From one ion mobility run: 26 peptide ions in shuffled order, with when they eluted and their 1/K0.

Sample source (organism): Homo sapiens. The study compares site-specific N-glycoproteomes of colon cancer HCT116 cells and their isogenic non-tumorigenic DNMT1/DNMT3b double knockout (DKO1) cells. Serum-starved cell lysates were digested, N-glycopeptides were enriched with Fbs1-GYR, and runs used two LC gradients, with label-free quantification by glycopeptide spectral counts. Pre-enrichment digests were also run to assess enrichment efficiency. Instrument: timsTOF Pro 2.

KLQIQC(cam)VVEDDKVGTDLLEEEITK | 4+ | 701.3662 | 40.6 min | 0.805
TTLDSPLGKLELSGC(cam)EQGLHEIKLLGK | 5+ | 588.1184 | 39.9 min | 0.845
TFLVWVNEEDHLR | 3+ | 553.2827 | 36.8 min | 0.830
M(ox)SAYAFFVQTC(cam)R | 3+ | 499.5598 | 33.2 min | 0.805
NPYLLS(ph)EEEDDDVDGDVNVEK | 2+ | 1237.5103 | 36.4 min | 1.245
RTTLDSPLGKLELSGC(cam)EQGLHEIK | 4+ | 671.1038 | 31.1 min | 0.944
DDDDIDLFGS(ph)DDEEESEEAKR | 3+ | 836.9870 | 34.2 min | 0.987
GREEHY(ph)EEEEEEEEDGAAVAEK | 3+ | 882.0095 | 19.5 min | 0.898
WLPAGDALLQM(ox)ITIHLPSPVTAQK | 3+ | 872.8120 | 50.0 min | 1.077
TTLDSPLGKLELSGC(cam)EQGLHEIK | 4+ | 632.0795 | 34.7 min | 0.911
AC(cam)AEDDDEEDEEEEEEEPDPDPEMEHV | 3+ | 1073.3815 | 28.5 min | 1.055
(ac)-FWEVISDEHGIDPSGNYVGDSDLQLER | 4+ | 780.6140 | 38.2 min | 1.002
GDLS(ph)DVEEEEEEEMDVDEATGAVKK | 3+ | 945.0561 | 37.4 min | 1.057
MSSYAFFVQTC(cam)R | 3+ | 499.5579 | 33.2 min | 0.808
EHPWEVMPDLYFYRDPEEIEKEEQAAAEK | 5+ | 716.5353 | 41.9 min | 0.946
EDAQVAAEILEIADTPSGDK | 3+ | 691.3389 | 44.0 min | 0.940
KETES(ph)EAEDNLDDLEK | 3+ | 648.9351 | 23.6 min | 0.826
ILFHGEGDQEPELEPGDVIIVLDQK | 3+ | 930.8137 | 46.1 min | 1.039
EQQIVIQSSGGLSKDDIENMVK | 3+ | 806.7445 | 33.5 min | 0.957
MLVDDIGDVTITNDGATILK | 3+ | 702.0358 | 45.3 min | 0.979
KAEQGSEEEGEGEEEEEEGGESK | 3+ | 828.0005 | 8.4 min | 0.881
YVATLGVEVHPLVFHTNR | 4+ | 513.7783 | 32.7 min | 0.838
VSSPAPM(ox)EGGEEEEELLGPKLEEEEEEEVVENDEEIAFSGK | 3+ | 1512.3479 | 46.5 min | 1.243
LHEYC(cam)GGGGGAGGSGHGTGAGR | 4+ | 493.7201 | 6.3 min | 0.790
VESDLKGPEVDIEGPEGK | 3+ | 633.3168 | 24.8 min | 0.802
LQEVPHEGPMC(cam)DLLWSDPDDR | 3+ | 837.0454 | 37.9 min | 0.942